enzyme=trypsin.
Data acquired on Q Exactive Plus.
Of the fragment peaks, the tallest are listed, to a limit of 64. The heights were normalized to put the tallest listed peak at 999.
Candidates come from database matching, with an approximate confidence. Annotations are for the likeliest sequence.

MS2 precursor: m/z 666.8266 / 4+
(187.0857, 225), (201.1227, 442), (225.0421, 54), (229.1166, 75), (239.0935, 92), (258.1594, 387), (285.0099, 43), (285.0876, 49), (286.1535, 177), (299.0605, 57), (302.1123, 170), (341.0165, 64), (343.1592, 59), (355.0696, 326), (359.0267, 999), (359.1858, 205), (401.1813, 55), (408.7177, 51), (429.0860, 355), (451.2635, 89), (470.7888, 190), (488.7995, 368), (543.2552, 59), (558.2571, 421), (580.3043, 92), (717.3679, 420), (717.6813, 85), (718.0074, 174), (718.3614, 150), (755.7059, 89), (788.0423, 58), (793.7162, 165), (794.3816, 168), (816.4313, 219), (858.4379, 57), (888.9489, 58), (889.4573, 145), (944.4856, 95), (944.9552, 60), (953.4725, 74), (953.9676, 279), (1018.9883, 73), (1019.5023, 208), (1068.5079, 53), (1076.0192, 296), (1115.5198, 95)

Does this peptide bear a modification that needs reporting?
Nope.

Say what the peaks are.
ion	m/z
y3	451.2635
y4	580.3043
y5	717.3679
y5++	359.1858
y6	816.4313
y6++	408.7177
y7	944.4856
y14++	888.9489
y15++	953.4725
y16++	1018.9883
y17++	1076.0192
y17+++	717.6813
y19+++	793.7162
b2	286.1535
b3	401.1813
y15-NH3++	944.9552
a2	258.1594
internal DLN	343.1592
internal HEYL	543.2552

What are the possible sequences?
VWDLNMESRPVETYQVHEYLR
Est. probability: 0.99
Could also be: nothing close

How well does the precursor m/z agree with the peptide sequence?
Using the theoretical m/z of 666.8273, one obtains an error of -1.1 ppm.

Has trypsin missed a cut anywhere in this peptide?
Zero missed sites.

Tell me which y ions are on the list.
y3, y4, y5, y6, y7, y14, y15, y16, y17 and y19.